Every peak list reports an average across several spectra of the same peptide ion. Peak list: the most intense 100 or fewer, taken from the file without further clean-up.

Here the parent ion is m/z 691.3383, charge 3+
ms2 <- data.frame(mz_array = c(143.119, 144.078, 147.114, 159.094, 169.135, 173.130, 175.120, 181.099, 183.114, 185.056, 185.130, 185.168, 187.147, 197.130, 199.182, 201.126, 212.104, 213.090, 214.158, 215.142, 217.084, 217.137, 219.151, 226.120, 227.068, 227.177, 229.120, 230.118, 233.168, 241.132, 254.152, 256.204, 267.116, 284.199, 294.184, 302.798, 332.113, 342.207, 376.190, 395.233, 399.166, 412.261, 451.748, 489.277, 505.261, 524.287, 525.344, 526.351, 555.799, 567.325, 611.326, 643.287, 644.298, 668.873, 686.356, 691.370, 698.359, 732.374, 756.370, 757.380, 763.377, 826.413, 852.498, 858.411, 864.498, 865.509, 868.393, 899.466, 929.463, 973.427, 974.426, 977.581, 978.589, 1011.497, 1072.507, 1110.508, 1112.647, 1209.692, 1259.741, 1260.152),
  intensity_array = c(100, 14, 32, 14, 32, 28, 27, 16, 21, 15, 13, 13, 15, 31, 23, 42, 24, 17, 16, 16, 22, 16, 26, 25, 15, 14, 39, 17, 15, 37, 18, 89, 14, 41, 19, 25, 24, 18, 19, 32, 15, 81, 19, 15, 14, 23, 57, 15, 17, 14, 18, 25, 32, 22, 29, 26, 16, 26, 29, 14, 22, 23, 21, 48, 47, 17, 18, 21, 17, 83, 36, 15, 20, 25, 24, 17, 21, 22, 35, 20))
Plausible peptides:
1) (cam)-LIQLMNETVDGDYQTFK: 0.99
Formula: C91H142N22O31S | Calculated mass: 2070.9932 Da | Backbone bonds with an ion: 11 of 16
Matched peaks: y1 = 147.114 | y2 = 294.184 | y3 = 395.233 | y5 = 686.356 | y7 = 858.411 | y8 = 973.427 | y9 = 1072.507 | b2 = 284.199 | b3 = 412.261 | b4 = 525.344 | b7 = 899.466 | y11-NH3²⁺ = 643.287 | a1 = 143.119 | a2 = 256.204 | b4 M+1 = 526.351 | y8 M+1 = 974.426

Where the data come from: Species sampled: Escherichia coli. Peptides were fragmented with HCD.